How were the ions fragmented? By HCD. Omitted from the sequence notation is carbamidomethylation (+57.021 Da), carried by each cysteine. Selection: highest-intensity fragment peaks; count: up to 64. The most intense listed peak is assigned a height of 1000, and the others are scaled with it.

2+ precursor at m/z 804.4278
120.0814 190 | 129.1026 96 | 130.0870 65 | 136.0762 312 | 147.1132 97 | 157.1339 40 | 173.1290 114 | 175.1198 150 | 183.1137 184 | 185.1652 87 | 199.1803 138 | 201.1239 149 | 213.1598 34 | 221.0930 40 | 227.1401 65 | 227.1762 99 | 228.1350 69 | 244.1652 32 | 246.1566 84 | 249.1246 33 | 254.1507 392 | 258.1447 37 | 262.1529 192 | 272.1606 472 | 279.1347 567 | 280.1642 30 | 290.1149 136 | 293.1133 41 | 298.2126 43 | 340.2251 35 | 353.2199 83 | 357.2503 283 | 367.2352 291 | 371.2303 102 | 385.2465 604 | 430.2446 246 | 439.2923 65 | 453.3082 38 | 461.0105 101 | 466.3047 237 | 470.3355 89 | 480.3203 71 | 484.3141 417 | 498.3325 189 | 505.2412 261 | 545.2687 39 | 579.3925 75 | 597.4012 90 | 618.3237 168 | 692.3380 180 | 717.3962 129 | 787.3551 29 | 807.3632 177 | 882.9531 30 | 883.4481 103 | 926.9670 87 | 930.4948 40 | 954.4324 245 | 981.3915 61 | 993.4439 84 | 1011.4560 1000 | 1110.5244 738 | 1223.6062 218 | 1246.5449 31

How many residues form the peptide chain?
It contains 15 residues.

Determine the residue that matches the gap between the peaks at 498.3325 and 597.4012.
The gap comes to 99.0687. The residue that fits is valine (V), residue mass 99.0684.

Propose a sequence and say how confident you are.
- ISALIVGFDFDGTPR, 0.99

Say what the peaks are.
{"120.08": "immonium F", "173.13": "a2", "175.12": "y1", "183.11": "b2-H2O", "185.17": "internal-IV-CO", "199.18": "internal-LI-CO", "201.12": "b2", "213.16": "internal-IV", "227.18": "internal-LI", "244.17": "a3", "254.15": "b3-H2O", "272.16": "b3", "298.21": "internal-ALI", "357.25": "a4", "367.24": "b4-H2O", "385.25": "b4", "430.24": "y4", "470.34": "a5", "480.32": "b5-H2O", "498.33": "b5", "545.27": "y5", "579.39": "b6-H2O", "597.40": "b6", "692.34": "y6", "807.36": "y7", "954.43": "y8", "993.44": "y9-H2O", "1011.46": "y9", "1110.52": "y10", "1223.61": "y11"}

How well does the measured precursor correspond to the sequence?
That is an error of +3.4 ppm, since the calculated m/z is 804.4250.